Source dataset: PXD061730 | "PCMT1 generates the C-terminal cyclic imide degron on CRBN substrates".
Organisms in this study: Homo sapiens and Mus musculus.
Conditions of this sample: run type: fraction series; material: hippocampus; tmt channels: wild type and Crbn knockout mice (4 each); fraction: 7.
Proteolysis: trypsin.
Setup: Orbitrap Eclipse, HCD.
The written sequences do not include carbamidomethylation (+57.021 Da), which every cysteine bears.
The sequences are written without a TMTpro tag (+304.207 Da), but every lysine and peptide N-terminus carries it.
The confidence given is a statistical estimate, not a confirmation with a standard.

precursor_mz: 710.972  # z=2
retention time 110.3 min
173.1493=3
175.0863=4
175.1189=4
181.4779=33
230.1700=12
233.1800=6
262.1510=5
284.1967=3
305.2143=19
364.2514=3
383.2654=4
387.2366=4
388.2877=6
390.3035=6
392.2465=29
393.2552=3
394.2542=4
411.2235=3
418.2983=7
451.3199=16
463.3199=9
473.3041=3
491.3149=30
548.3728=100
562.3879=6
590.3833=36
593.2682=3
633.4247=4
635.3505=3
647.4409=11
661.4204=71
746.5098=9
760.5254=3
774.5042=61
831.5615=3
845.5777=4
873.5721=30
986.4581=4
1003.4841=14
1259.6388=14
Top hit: SVVALVPK
Match confidence: high, 99%
PTMs: only the fixed ones | Explained intensity: 77% | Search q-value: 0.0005 | Observed mass: 1419.929 Da
Fragment assignments:
internal VAL: 284.1967
intact tag: 305.2143
a(1): 364.2514
internal VVAL: 383.2654
b(1): 392.2465
y(1): 451.3199
a(2): 463.3199
b(2)-H2O: 473.3041
b(2): 491.3149
y(2): 548.3728
a(3): 562.3879
b(3): 590.3833
a(4): 633.4247
y(3): 647.4409
b(4): 661.4204
a(5): 746.5098
y(4): 760.5254
b(5): 774.5042
y(5): 831.5615
a(6): 845.5777
b(6): 873.5721